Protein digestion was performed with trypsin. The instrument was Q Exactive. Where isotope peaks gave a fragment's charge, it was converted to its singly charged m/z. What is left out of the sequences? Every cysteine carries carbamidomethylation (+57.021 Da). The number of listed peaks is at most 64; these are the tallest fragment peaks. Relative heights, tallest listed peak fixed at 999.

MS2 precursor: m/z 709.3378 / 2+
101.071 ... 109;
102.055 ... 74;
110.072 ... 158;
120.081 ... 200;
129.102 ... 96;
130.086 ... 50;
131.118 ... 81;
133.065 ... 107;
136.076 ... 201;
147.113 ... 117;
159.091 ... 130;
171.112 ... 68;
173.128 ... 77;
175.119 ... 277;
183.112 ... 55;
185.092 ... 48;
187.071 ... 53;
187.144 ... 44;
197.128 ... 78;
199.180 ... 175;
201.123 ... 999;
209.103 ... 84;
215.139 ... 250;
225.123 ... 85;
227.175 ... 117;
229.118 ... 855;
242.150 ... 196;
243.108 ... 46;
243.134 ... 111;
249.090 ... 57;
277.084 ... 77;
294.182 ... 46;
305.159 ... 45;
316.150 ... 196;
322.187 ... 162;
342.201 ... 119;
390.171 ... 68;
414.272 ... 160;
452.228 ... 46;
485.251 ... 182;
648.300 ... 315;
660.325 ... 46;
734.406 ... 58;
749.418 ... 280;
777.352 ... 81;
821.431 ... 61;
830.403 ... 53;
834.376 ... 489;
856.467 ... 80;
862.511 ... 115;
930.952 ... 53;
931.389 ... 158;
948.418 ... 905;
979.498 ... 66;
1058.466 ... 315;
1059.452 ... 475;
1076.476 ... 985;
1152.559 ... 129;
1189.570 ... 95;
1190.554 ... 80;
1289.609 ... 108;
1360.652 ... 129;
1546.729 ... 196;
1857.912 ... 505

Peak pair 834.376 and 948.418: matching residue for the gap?
The difference is 114.042, which corresponds to asparagine (N), residue mass 114.043.

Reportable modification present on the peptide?
No, there is none to report.

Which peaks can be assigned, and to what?
175.119 -> y1 +R, 322.187 -> y2 +F, 485.251 -> y3 +Y, 777.352 -> y5 +EY, 834.376 -> y6 +G, 948.418 -> y7 +N, 1076.476 -> y8 +Q, 1189.570 -> y9 +I, 229.118 -> b2 +DL, 342.201 -> b3 +I, 305.159 -> y2-NH3, 931.389 -> y7-NH3, 1058.466 -> y8-H2O, 1059.452 -> y8-NH3, 201.123 -> a2, 187.071 -> internal GE, 199.180 -> internal LI-CO, 227.175 -> internal LI, 242.150 -> internal IQ, 243.108 -> internal QN, 101.071 -> imm(Q), 102.055 -> imm(E), 120.081 -> imm(F), 136.076 -> imm(Y)

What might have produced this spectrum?
DLIQNGEYYFR - 99%

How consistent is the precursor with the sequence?
Error -4.5 ppm vs. calculated m/z 709.3410.

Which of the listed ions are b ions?
b2 and b3.

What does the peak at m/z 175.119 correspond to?
That peak, m/z 175.119, is y1: the last residue (R), charge 1+.

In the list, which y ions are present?
y1, y2, y3, y5, y6, y7, y8 and y9.